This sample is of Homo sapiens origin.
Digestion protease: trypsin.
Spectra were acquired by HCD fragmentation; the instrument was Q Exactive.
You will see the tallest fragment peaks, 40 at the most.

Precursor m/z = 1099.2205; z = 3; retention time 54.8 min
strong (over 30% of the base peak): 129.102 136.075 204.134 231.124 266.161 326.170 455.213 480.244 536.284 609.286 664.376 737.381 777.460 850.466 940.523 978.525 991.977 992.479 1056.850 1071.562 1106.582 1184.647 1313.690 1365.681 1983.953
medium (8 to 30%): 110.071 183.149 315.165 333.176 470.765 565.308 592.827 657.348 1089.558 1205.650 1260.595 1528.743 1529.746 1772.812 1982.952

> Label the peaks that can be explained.
mz,ion
110.071,immonium H
129.102,y1-18
136.075,immonium Y
204.134,y2
266.161,b2
315.165,y3-18
326.170,internal PID
333.176,y3
455.213,internal EPID
470.765,b8(2+)
480.244,y4
536.284,b9(2+)
565.308,b5
592.827,b10(2+)
609.286,y5
657.348,b11(2+)
664.376,b6
737.381,y6
777.460,b7
850.466,y7
940.523,b8
978.525,y8
991.977,y16(2+)
992.479,y16(2+) M+1
1071.562,b9
1089.558,y9-17
1106.582,y9
1184.647,b10
1205.650,y10
1313.690,b11
1365.681,y11
1528.743,y12
1529.746,y12 M+1
1772.812,y14
1982.952,y16
1983.953,y16 M+1

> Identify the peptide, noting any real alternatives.
KHGLEVIYMIEPIDEYC[+57.0215]VQQLKEFEGK [99%]

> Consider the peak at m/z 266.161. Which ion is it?
The peak at m/z 266.161 belongs to b2, i.e. the first 2 residues (KH), charge 1+.

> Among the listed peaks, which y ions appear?
y2, y3, y4, y5, y6, y7, y8, y9, y10, y11, y12, y14 and y16.

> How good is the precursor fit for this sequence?
With a calculated m/z of 1099.2174, the error comes to +2.8 ppm.

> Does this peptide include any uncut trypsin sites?
Total missed: 2 (after K1 and K22).